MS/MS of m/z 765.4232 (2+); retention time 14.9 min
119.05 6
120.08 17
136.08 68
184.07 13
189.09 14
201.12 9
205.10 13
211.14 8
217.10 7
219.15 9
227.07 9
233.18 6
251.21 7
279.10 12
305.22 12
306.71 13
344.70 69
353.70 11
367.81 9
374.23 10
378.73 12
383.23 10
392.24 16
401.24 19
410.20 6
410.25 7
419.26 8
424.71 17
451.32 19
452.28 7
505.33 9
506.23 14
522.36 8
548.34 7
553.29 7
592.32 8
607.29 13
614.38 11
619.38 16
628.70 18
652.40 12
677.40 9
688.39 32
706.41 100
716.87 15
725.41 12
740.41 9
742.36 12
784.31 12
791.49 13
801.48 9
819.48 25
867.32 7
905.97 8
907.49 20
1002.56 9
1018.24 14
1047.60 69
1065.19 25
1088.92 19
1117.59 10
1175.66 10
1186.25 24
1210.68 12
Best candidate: [+304.2071]-SINSILDYIST (confident)
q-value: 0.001 | Protein match: COP9 signalosome complex subunit 2 (COPS2, P61201) | Residues: 111-121 | Taxon: Homo sapiens | Neutral mass: 1528.832 Da | Peptide ends: one end was not made by the enzyme
Ion assignments: {"imm. Y": 136.08, "y(2)-H2O": 189.09, "b(1)": 392.24, "b(2)": 505.33, "b(3)": 619.38, "b(4)-H2O": 688.39, "b(4)": 706.41, "a(5)": 791.49, "b(5)-H2O": 801.48, "b(5)": 819.48, "b(7)": 1047.60, "b(8)": 1210.68}

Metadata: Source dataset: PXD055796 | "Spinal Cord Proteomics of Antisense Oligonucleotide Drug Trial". Sample: Homo sapiens. Conditions of this sample: run type: fraction series; material: spinal cord tissue; extract: high-pH reversed-phase peptide fraction; fraction: 06. Proteins were proteolysed with trypsin. MS/MS on Orbitrap Astral, fragmentation by HCD.